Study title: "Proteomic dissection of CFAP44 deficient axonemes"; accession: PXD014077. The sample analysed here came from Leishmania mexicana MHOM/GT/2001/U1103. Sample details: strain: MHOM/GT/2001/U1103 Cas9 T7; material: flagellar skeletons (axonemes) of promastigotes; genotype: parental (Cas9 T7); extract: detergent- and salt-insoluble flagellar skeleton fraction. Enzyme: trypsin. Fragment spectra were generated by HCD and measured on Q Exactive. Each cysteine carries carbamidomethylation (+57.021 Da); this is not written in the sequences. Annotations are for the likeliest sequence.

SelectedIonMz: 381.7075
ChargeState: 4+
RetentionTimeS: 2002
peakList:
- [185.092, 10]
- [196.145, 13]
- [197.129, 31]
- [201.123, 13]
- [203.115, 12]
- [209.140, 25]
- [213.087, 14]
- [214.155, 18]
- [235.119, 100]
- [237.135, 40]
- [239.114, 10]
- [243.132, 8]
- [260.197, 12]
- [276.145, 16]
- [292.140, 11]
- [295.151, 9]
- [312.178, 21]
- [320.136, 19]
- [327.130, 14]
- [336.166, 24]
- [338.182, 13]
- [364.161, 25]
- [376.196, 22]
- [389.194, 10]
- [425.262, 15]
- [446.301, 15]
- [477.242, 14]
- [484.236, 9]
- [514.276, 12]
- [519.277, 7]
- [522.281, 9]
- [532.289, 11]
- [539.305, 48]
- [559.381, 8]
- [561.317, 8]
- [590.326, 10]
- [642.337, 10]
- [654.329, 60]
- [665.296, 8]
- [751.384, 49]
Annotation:
ion	m/z
internal PD-28	185.092
internal PV	197.129
internal PD	213.087
b2	235.119
internal HT	239.114
y2-17	295.151
y2	312.178
internal PDN	327.130
b3	336.166
y6^2	376.196
y3	425.262
b5-18	514.276
y4-17	522.281
b5	532.289
y4	539.305
b6-18	642.337
y5	654.329
y6	751.384
Match: PHTPVQLPDNLHR, 99%
Molecular formula: C67H106N22O19; Calculated monoisotopic mass: 1522.8005 Da; Explained intensity: 60%; Bonds covered: 8 of 12; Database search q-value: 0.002; Source protein: EF-hand domain-containing protein (LMXM_24_1560, E9AX01); Measured neutral mass: 1522.801 Da; Peptide ends: one end was not made by the enzyme; Order not fixed by the main ion series: P1-H2, P4-V5, Q6-L7, H12-R13